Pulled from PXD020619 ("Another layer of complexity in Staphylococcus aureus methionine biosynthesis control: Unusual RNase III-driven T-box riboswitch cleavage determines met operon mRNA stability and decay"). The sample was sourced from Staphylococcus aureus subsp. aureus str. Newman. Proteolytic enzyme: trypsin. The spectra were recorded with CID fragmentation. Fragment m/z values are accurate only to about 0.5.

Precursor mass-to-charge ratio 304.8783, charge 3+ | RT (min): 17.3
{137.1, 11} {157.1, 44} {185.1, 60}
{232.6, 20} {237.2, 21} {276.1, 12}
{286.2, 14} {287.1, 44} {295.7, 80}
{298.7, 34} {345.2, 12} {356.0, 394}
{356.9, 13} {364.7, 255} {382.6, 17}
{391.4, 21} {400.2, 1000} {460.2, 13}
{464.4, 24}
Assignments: 464.4 [y4], 364.7 [y6^2], 400.2 [y7^2], 185.1 [b2], 237.2 [y2-NH3], 391.4 [y7-H2O^2]
Rank 1: IAQK(+8)PIVK(+8) (confidence 0.75)
Neutral mass: 911.613 Da